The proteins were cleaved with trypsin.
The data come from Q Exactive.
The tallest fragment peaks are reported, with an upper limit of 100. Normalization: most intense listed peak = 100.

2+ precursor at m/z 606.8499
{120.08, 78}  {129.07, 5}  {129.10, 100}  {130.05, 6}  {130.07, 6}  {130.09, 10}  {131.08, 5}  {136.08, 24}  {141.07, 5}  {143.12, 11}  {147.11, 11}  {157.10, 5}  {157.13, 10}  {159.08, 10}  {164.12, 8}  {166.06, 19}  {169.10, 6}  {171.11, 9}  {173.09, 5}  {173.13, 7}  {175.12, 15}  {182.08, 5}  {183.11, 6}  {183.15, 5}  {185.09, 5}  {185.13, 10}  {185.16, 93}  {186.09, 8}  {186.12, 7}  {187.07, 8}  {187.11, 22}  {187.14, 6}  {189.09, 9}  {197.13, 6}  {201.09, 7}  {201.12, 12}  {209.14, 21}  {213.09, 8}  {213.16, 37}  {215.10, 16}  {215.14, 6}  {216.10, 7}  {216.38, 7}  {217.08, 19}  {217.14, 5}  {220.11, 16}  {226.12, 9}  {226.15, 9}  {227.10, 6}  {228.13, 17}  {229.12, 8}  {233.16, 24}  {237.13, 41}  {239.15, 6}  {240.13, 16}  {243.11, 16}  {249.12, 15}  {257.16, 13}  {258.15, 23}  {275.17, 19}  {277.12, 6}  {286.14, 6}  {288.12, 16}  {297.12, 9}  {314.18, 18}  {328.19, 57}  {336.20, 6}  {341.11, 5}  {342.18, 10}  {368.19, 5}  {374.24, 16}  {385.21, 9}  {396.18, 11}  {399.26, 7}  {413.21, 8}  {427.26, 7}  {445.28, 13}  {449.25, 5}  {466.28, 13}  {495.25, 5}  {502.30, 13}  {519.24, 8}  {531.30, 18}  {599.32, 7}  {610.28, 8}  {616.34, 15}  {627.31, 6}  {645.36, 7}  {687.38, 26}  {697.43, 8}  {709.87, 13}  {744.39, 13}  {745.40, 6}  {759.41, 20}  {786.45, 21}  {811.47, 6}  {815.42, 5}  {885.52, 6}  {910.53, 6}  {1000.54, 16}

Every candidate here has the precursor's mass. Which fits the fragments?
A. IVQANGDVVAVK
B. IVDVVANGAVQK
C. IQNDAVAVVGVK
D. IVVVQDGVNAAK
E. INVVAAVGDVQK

The answer is B, IVDVVANGAVQK.

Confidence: very strong
Labelled peaks:
- y1-H2O, 129.10
- y1-NH3, 130.09
- y1, 147.11
- a2, 185.16
- b2, 213.16
- int. GAV, 228.13
- int. ANG, 243.11
- y2-H2O, 257.16
- y2-NH3, 258.15
- y2, 275.17
- b3, 328.19
- int. VANG, 342.18
- y3, 374.24
- y8-NH3(2+), 385.21
- b4, 427.26
- y4, 445.28
- y5, 502.30
- y6-NH3, 599.32
- y6, 616.34
- y7, 687.38
- y8, 786.45
- y9, 885.52
- y10, 1000.54